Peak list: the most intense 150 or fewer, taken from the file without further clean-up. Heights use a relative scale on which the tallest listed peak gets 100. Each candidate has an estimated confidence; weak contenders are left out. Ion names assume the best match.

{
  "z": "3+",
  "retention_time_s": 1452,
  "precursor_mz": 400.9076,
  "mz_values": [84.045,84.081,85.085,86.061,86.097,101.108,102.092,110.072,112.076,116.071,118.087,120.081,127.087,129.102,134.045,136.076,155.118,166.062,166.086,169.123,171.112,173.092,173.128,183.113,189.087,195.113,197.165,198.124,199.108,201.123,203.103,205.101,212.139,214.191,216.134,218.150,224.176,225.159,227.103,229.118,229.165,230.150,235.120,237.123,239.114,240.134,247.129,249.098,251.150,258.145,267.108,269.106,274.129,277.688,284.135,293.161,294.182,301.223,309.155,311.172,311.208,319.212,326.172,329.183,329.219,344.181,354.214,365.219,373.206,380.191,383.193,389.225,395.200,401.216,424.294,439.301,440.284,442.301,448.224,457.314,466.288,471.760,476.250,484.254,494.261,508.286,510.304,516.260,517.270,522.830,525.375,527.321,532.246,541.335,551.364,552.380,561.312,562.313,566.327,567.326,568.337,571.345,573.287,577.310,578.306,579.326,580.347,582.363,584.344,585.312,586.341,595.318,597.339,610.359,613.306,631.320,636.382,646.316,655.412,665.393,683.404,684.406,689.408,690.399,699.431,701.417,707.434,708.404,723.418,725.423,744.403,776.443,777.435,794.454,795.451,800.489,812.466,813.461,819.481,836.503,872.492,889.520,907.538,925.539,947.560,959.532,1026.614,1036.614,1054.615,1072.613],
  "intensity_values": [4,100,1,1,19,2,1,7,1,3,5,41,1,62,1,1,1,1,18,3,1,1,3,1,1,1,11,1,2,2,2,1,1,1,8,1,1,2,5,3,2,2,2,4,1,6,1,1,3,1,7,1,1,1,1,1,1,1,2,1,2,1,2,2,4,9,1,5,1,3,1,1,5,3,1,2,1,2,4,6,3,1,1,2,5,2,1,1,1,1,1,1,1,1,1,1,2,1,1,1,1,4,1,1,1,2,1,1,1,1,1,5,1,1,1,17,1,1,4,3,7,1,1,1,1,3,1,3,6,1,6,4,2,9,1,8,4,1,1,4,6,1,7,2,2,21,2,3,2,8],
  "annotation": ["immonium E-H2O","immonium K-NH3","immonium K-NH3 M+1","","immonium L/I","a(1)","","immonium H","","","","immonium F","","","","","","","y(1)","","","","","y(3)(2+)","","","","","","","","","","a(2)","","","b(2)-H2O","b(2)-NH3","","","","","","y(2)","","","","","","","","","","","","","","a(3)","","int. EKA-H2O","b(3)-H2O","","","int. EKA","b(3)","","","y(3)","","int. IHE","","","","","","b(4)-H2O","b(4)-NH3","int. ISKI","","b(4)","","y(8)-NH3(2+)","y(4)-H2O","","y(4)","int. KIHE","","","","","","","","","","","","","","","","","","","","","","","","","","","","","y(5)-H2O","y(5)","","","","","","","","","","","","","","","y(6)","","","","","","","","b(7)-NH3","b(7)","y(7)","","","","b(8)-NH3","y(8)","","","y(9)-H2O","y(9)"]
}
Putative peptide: KISKIHEKAF 99%
Modifications: none | Chemical formula: C56H93N15O14 | Calculated mass: 1199.7026 Da | Explained intensity: 50% | Protein's organism: Homo sapiens | Measured neutral mass: 1199.701 Da

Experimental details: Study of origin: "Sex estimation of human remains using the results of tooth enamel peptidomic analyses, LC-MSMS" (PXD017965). The sample was sourced from Homo sapiens. Sample details: material: tooth enamel (archaeological remains). The spectra come from peptides that were not subjected to protease digestion. The peptides were measured on Q Exactive.